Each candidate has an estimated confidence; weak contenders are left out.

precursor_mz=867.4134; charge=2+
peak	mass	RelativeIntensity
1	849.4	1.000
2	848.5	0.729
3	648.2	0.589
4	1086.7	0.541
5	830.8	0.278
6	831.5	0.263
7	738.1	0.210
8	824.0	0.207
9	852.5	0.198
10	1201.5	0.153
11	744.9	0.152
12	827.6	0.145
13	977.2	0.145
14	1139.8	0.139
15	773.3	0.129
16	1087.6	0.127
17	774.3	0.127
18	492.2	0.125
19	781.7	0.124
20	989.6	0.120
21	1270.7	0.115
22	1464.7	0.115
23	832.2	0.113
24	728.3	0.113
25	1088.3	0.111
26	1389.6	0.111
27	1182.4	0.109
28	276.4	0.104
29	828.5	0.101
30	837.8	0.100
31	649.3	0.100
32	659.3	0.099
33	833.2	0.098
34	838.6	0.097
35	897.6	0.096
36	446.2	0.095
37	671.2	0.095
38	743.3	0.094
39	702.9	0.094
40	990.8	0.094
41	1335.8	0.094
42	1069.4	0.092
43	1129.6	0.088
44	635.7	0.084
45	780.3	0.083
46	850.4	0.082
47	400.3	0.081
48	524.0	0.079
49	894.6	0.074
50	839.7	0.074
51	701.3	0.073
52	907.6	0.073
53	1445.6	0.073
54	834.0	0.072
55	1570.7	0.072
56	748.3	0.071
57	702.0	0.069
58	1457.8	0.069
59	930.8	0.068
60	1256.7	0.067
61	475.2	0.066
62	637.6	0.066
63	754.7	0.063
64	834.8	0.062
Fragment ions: y7 (773.3) | y9 (989.6) | y10 (1086.7) | y11 (1201.5) | y13 (1389.6) | b5 (446.2) | b7 (648.2) | b9 (832.2) | y10-17 (1069.4) | b15-17 (1457.8) | b16-17 (1570.7) | b7 13C (649.3) | y9 13C (990.8) | y10 13C (1087.6)
Plausible peptides: {"ATGDTSDPSETVQNALK": "99%"}
Chemical formula: C70H116N20O31; Theoretical neutral mass: 1732.8115 Da; Precursor mass error: +0.4 ppm; Share of listed intensity explained: 26%; Backbone bonds with an ion: 7 of 16; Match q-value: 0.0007; Protein: Cyanobacterial aminoacyl-tRNA synthetase CAAD domain-containing protein (KP509_25G072200, A0A8T2RRK3); Residues: 63-79; Measured neutral mass: 1732.812 Da; Stretches of unproven order: A1-D4, T11-K17

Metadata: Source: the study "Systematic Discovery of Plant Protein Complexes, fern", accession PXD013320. Derived from Ceratopteris richardii. Recorded for this sample: run type: fraction series; material: frond extract; extract: native extract, size exclusion chromatography. For digestion, trypsin was used. MS used: Orbitrap Fusion. MS2 resolution: low (0.5 m/z tolerance).